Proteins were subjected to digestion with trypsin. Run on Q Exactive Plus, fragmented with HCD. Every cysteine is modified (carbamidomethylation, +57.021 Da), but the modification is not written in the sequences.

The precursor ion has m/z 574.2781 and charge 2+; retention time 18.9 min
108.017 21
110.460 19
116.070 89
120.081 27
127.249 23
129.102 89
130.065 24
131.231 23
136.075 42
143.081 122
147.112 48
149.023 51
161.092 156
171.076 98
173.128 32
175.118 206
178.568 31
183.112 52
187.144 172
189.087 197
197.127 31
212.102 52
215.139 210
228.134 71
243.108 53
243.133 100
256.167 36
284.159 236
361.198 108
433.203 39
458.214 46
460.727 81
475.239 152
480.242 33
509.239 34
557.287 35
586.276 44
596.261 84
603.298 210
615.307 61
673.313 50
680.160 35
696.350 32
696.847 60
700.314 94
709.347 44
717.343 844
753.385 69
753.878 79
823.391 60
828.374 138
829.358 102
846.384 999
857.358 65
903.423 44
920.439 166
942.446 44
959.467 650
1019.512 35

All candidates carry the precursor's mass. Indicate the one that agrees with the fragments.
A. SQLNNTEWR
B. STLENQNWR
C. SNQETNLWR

Final answer: B, STLENQNWR. How many b and y ions match? 2 for A, 10 for B and 2 for C.

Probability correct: 99%
Annotation: y1 = 175.118 | y2 = 361.198 | y3 = 475.239 | y4 = 603.298 | y5 = 717.343 | y6 = 846.384 | y7 = 959.467 | y7++ = 480.242 | b2 = 189.087 | b6 = 673.313 | y3-NH3 = 458.214 | y4-NH3 = 586.276 | y5-NH3 = 700.314 | y6-H2O = 828.374 | y6-NH3 = 829.358 | y7-NH3 = 942.446 | b2-H2O = 171.076 | b3-H2O = 284.159 | a2 = 161.092 | internal-TL-CO = 187.144 | internal-TL-H2O = 197.127 | internal-TL = 215.139 | internal-NQ = 243.108 | internal-LE = 243.133